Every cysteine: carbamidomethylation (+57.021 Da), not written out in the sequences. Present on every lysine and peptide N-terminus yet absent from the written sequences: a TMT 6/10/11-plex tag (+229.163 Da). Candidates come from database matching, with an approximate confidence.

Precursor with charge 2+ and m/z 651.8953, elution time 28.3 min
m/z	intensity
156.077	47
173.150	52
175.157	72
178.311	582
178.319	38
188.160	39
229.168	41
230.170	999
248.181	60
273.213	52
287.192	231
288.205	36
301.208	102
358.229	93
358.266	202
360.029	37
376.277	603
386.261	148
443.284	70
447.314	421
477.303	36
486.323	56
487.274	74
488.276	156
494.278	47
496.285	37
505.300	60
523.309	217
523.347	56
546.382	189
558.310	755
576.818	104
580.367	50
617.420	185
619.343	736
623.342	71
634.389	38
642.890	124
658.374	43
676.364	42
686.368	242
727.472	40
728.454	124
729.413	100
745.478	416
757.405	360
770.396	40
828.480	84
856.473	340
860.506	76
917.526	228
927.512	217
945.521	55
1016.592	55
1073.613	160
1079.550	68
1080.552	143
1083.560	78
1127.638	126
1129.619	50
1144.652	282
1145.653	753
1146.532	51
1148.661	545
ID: GVGDQAVAK
Chance of being right: 99%
PTMs: only the fixed ones; Chemical formula: C51[13C]8H101N13[15N]2O17; Monoisotopic mass: 1301.7709 Da; Precursor neutral mass: 1301.776 Da; Order taken from the database: none
Peak identities: y1+ 376.277 | y2+ 447.314 | y3+ 546.382 | y4+ 617.420 | y5+ 745.478 | y6+ 860.506 | y7+ 917.526 | y8+ 1016.592 | b1+ 287.192 | b2+ 386.261 | b3+ 443.284 | b4+ 558.310 | b5+ 686.368 | b6+ 757.405 | b7+ 856.473 | b8+ 927.512 | y5-NH3+ 728.454 | a2+ 358.266 | a5+ 658.374 | a6+ 729.413 | a7+ 828.480 | precursor-H2O++ 642.890 | whole tag 230.170

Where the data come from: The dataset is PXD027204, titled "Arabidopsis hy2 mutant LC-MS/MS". Species sampled: Arabidopsis thaliana. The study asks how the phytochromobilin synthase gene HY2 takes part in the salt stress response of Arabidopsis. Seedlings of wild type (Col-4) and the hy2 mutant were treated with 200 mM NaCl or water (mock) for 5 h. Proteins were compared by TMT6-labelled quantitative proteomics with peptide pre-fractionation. Proteins were digested with trypsin. The measurements used Orbitrap Fusion Lumos as the mass spectrometer and HCD for fragmentation.